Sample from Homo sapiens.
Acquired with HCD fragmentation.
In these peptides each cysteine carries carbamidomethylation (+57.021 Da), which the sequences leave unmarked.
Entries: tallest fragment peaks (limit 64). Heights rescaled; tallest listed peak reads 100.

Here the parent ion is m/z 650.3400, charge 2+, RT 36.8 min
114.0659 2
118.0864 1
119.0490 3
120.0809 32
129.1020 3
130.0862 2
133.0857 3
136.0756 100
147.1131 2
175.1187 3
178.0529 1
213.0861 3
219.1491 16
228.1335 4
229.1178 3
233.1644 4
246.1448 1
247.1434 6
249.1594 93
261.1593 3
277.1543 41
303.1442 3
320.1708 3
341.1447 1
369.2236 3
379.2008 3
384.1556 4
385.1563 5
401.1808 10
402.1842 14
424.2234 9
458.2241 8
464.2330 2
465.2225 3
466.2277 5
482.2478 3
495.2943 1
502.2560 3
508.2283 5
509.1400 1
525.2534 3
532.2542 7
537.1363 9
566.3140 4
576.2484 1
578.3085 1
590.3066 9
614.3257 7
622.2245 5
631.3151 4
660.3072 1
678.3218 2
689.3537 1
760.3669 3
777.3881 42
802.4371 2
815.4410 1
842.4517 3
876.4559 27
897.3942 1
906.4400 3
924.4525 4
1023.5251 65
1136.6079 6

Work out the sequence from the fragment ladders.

The neutral mass is 1298.665 Da for the 2+ precursor at m/z 650.3400.

The y ions, taken from the C-terminus, build up from water plus a proton (19.018):
y1 118.0864: +99.0686 = V
y2 246.1448: +128.0584 = Q
y4 458.2241: +212.0793 = a gap that may be D + P (this step gives no order)
y5 614.3257: +156.1016 = R
y6 777.3881: +163.0624 = Y
y7 876.4559: +99.0678 = V
y8 1023.5251: +147.0692 = F
y9 1136.6079: +113.0828 = L/I
Intact peptide (MH+) less the final y ion: 163.06 = Y

b ions in order from the N-terminus, measured from a proton (1.007):
b2 277.1543: +276.1470 = a gap that may be L/I + Y (this step gives no order)
b3 424.2234: +147.0691 = F
b ion 842.4517: +418.2283 = a stretch of undetermined residues

Partial sequence: YLFVYR<gap 212.0793>QV. Any L could be I.

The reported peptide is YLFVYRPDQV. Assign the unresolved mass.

Gap 212.0793 -> PD (212.080)
Peptide mass: 1298.666 Da (calculated).

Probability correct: 99%
Peak annotations: {"118.0864": "y1", "246.1448": "y2", "458.2241": "y4", "614.3257": "y5", "777.3881": "y6", "876.4559": "y7", "1023.5251": "y8", "1136.6079": "y9", "277.1543": "b2", "424.2234": "b3", "842.4517": "b6", "228.1335": "y2-H2O", "229.1178": "y2-NH3", "760.3669": "y6-NH3", "249.1594": "a2", "213.0861": "int. PD", "219.1491": "int. FV-CO", "233.1644": "int. LF-CO", "247.1434": "int. FV", "261.1593": "int. LF", "320.1708": "int. YR", "341.1447": "int. PDQ", "532.2542": "int. YRPD", "120.0809": "immonium F", "136.0756": "immonium Y"}